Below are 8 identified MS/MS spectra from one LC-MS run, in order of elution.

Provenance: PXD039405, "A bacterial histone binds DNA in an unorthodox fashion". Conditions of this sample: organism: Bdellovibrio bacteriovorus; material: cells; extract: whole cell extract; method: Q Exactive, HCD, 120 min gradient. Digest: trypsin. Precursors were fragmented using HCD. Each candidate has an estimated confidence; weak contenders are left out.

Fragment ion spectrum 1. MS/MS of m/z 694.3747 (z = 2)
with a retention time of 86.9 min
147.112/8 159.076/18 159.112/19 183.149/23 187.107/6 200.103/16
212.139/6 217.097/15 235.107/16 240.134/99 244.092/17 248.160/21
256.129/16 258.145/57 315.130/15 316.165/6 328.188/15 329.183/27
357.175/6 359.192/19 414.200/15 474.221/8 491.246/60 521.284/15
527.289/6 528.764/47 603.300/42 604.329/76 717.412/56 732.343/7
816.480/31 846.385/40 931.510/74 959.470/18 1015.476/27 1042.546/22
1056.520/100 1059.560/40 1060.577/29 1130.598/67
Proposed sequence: ASVAQN[Deamidated]VILNETK 0.99
Assignments: y1+ 147.112, b2+ 159.076, SV-CO internal 159.112, SV internal 187.107, AQ internal 200.103, b3-H2O+ 240.134, QN[Deamidated] internal 244.092, y2+ 248.160, b3+ 258.145, AQN[Deamidated] internal 315.130, N[Deamidated]VI internal 328.188, b4+ 329.183, LNE internal 357.175, y3-H2O+ 359.192, VAQN[Deamidated] internal 414.200, y4-NH3+ 474.221, y4+ 491.246, y9-H2O++ 521.284, y5+ 604.329, y6+ 717.412, y7+ 816.480, y8+ 931.510, y9-NH3+ 1042.546, y9+ 1059.560, y10+ 1130.598

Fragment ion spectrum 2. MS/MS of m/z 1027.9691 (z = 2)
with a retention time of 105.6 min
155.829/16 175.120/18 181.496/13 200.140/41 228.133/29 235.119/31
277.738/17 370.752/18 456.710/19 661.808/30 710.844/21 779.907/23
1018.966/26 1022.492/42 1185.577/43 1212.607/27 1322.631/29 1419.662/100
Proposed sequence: NLYDEPHYYSALSYYR with an M+1 precursor 0.90
Assignments: y1+ 175.120, a2+ 200.140, b2+ 228.133, PH internal 235.119, y10++ 661.808, p-NH3++ 1018.966, y8+ 1022.492, y9+ 1185.577, y10+ 1322.631, y11+ 1419.662

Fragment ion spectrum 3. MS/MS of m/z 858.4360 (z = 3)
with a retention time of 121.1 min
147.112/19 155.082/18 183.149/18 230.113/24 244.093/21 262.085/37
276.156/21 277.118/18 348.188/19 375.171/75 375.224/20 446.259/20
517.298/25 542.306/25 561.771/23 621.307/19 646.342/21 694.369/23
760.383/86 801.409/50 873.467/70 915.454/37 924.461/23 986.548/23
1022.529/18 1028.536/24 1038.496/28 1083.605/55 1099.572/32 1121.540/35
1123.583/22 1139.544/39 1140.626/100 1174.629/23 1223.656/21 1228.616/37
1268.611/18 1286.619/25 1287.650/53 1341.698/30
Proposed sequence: LSIGHWTENTFM[Oxidation]GPLINEAAVEK 0.90
Assignments: y1+ 147.112, GP internal 155.082, EN internal 244.093, y2+ 276.156, y3+ 375.224, y4+ 446.259, y5+ 517.298, y10++ 542.306, b10-NH3++ 561.771, y6+ 646.342, b6+ 694.369, y7+ 760.383, y8+ 873.467, b8+ 924.461, y9+ 986.548, b9+ 1038.496, y10+ 1083.605, b10-H2O+ 1121.540, y11-NH3+ 1123.583, b10+ 1139.544, y11+ 1140.626, y12-CH4SO+ 1223.656, b11-H2O+ 1268.611, b11+ 1286.619, y12+ 1287.650

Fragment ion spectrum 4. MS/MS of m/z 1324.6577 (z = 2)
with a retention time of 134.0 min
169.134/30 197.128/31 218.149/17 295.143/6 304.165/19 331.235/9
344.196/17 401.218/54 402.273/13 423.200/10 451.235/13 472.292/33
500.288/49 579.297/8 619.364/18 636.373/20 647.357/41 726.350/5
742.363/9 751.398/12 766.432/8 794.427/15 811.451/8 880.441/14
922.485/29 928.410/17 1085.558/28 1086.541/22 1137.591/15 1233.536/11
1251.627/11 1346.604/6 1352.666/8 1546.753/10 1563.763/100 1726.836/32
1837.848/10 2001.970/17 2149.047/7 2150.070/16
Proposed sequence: PVFGVFFQYPNTNGTVEDYAAIAK 0.99
Assignments: a2+ 169.134, b2+ 197.128, y2+ 218.149, FF internal 295.143, VFG internal 304.165, y3+ 331.235, b3+ 344.196, b4+ 401.218, y4+ 402.273, FFQ internal 423.200, FGVF internal 451.235, a5+ 472.292, b5+ 500.288, a6+ 619.364, y6+ 636.373, b6+ 647.357, y7+ 751.398, a7+ 766.432, b7+ 794.427, y8+ 880.441, b8+ 922.485, b9+ 1085.558, y11+ 1137.591, y12+ 1251.627, y13+ 1352.666, y15-NH3+ 1546.753, y15+ 1563.763, y16+ 1726.836, y17-NH3+ 1837.848, y18+ 2001.970, y19+ 2149.047

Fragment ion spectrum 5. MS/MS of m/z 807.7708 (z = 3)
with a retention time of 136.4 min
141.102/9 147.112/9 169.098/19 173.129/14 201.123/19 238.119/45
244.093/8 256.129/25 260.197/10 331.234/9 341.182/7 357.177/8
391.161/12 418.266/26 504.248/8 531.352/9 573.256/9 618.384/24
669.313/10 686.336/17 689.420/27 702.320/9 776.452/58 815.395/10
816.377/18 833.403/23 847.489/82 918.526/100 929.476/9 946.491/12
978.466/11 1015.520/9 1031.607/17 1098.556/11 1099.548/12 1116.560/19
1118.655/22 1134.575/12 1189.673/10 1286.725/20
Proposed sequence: ISLENEFLSTPASIAASASLSALK with an M+1 precursor 0.99
Assignments: PA-CO internal 141.102, y1+ 147.112, PA internal 169.098, a2+ 173.129, b2+ 201.123, PAS-H2O internal 238.119, EN internal 244.093, PAS internal 256.129, y2+ 260.197, y3+ 331.234, LEN internal 357.177, NEF internal 391.161, y4+ 418.266, NEFL internal 504.248, y5+ 531.352, y6+ 618.384, b6-NH3+ 669.313, b6+ 686.336, y7+ 689.420, y8+ 776.452, b7-H2O+ 815.395, b7-NH3+ 816.377, b7+ 833.403, y9+ 847.489, y10+ 918.526, b8-NH3+ 929.476, b8+ 946.491, b9-H2O+ 1015.520, y11+ 1031.607, b10-H2O+ 1116.560, y12+ 1118.655, b10+ 1134.575, y13+ 1189.673, y14+ 1286.725

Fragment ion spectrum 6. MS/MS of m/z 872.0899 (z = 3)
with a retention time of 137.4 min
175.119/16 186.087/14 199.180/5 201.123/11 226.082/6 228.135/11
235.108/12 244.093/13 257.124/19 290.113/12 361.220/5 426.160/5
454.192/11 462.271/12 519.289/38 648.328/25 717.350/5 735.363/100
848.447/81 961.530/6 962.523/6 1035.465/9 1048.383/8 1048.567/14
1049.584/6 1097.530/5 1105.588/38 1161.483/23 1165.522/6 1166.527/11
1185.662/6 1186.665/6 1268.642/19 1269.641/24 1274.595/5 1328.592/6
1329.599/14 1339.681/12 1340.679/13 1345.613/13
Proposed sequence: ENIDWGM[Oxidation]GELLAYGSLLSEGTSVR with an M+1 precursor 0.90; else ENIDW[Oxidation]GMGELLAYGSLLSEGTSVR with an M+1 precursor 0.10
Assignments, taking the likeliest candidate: y1+ 175.119, SL internal 201.123, b2-H2O+ 226.082, NI internal 228.135, AY internal 235.108, b2+ 244.093, y3+ 361.220, b4-H2O+ 454.192, y4+ 462.271, y5+ 519.289, y6+ 648.328, y7-H2O+ 717.350, y7+ 735.363, y8+ 848.447, y9+ 961.530, y10+ 1048.567, y11+ 1105.588, b10+ 1161.483, y12+ 1268.642, y12+ 13C 1269.641, b12-NH3+ 1328.592, b12-NH3+ 13C 1329.599, y13+ 1339.681, y13+ 13C 1340.679, b12+ 1345.613

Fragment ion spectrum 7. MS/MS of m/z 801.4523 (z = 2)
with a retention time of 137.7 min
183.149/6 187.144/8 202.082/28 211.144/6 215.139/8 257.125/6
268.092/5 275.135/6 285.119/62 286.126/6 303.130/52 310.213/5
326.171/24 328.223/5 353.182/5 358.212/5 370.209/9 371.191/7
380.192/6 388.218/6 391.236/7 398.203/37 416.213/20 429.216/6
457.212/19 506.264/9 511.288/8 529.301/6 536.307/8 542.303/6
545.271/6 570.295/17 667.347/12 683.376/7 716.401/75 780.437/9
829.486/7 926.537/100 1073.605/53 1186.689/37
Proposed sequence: SNTILFPLPLDMIK 0.99
Assignments: PL-CO internal 183.149, TI-CO internal 187.144, b2+ 202.082, PL internal 211.144, TI internal 215.139, a3+ 275.135, b3-H2O+ 285.119, b3+ 303.130, TIL-H2O internal 310.213, PLD internal 326.171, TIL internal 328.223, LFP internal 358.212, a4+ 388.218, y3+ 391.236, b4-H2O+ 398.203, b4+ 416.213, PLDM internal 457.212, y4+ 506.264, b5-H2O+ 511.288, b5+ 529.301, PLPLD internal 536.307, PLDMI internal 570.295, PLPLDM internal 667.347, y6+ 716.401, y7+ 829.486, y8+ 926.537, y9+ 1073.605, y10+ 1186.689

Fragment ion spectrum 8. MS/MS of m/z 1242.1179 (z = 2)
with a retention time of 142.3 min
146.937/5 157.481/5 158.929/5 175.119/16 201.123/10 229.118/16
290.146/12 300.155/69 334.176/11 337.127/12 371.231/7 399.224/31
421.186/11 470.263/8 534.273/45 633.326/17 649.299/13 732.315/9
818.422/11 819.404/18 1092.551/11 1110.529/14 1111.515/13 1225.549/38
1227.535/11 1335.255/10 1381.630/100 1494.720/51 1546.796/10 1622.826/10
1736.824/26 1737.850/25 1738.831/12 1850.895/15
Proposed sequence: DIAVYALNQLGVDQYGLDLMDR with an M+1 precursor 0.98
Assignments: y1+ 175.119, a2+ 201.123, b2+ 229.118, y2+ 290.146, b3+ 300.155, AVY internal 334.176, a4+ 371.231, b4+ 399.224, y3+ 421.186, y4+ 534.273, b6+ 633.326, y5+ 649.299, y7+ 819.404, y9+ 1110.529, y10+ 1225.549, y12+ 1381.630, y13+ 1494.720, y15+ 1736.824